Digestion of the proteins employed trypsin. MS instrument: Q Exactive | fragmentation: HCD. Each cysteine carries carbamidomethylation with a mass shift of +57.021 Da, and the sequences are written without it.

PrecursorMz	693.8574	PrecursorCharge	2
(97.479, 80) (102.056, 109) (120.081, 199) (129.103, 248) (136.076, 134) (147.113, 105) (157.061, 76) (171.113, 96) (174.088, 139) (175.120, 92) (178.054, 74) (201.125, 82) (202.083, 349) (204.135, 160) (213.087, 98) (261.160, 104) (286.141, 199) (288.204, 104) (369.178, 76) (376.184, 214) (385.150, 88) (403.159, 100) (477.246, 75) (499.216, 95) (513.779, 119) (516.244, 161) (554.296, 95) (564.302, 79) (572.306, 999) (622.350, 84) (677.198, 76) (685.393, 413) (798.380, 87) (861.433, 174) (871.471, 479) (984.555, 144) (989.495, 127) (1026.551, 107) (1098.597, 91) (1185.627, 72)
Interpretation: NSSNLWLPVGDGK
Estimated probability: 0.99
PTMs: none
Chemical formula: C61H95N17O20
Monoisotopic mass: 1385.6939 Da
Precursor mass error: +4.6 ppm
Matched intensity: 64%
Bonds covered: 9 of 12
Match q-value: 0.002
Precursor neutral mass: 1385.700 Da
Order taken from the database: N1-S2, P8-V9, G10-D11
Peak identities:
mz,ion
129.103,y1-18
147.113,y1
174.088,a2
202.083,b2
204.135,y2
369.178,int. PVGD
376.184,y4
385.150,b4-18
403.159,b4
499.216,b5-17
516.244,b5
554.296,y6-18
572.306,y6
685.393,y7
798.380,b7-17
871.471,y8
984.555,y9
1098.597,y10
1185.627,y11